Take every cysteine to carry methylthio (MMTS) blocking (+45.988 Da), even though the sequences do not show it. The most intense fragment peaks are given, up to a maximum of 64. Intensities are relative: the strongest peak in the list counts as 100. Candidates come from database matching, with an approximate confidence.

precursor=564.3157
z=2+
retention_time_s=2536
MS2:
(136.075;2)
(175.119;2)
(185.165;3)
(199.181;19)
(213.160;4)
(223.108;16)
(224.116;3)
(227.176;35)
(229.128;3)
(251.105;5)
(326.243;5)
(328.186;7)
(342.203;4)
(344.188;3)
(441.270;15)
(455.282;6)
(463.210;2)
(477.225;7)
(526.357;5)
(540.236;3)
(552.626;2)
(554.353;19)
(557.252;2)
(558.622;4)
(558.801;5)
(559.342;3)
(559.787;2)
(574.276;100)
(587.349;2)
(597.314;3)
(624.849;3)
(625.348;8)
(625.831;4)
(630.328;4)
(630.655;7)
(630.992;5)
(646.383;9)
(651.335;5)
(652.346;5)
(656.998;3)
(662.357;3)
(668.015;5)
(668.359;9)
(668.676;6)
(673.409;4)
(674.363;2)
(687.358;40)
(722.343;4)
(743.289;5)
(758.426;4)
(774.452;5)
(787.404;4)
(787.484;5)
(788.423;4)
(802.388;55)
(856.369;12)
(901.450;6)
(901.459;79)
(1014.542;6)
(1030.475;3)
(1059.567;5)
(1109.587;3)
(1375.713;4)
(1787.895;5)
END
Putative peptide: LLVDLPGMNR
Confidence: secure, 99%
Mods: none
Molecular formula: C49H86N14O14S
Bonds covered: 7 of 9
Protein: Heat shock protein 20, putative (Tb03.3K10.400, Q57V53)
Residues: 47-56
Neutral mass: 1126.617 Da
Order not fixed by the main ion series: G7-N9
Peak assignments: y1 = 175.119, internal LV-CO = 185.165, a2 = 199.181, internal LV = 213.160, b2 = 227.176, b3 = 326.243, internal LVD = 328.186, y6++ = 344.188, b4 = 441.270, y4 = 477.225, a5 = 526.357, b5 = 554.353, y5-NH3 = 557.252, y5 = 574.276, y6 = 687.358, y7 = 802.388, y8 = 901.459, y9 = 1014.542

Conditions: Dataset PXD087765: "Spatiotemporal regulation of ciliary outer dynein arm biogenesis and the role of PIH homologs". Sampled organism(s): Trypanosoma brucei. The study examines how PIH proteins, acting as cytoplasmic assembly factors, contribute to outer dynein arm assembly in Trypanosoma brucei. Proximity labelling (BioID) of four PIH proteins was performed, and cytosolic outer dynein arm complexes were pulled down via YFP-tagged intermediate chain IC1 from wild-type and PIH1D1 RNAi-depleted cells (72 h induction) to identify interactors. Recorded for this sample: genotype: PIH1D1 RNAi knockdown. The protease here was trypsin. Acquisition instrument: TripleTOF 5600.